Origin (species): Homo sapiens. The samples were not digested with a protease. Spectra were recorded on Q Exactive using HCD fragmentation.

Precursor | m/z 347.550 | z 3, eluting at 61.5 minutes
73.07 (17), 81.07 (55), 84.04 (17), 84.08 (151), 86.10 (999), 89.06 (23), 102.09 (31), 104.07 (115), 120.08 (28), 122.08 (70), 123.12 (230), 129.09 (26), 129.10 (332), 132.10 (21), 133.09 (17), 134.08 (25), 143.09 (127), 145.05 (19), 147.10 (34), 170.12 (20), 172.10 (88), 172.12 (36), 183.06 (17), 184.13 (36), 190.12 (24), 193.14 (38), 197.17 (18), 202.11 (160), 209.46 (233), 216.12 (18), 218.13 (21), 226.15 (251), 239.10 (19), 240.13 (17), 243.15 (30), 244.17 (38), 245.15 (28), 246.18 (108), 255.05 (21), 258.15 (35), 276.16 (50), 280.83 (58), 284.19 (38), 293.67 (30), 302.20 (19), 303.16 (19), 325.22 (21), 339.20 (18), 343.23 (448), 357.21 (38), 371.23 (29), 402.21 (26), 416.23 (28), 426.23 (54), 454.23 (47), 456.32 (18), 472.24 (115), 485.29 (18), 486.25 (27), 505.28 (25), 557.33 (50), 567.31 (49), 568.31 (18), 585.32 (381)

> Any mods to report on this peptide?
None to report.

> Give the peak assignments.
246.18 -> y2, 343.23 -> y3, 172.12 -> y3^2, 456.32 -> y4, 258.15 -> b2, 357.21 -> b3, 472.24 -> b4, 585.32 -> b5, 325.22 -> y3-18, 240.13 -> b2-18, 339.20 -> b3-18, 454.23 -> b4-18, 567.31 -> b5-18, 557.33 -> a5, 226.15 -> internal PK, 84.04 -> E-18 immonium, 84.08 -> K-17 immonium, 86.10 -> L/I immonium

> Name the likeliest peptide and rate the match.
{"KEVDLIPKV": 0.99}

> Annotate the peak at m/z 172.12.
That peak, m/z 172.12, is y3^2: the last 3 residues (PKV), charge 2+.

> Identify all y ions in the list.
y2, y3 and y4.

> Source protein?
WASH complex subunit 2A (WASHC2A, Q641Q2), residues 125 to 133 (other genes whose proteins hold it: 1).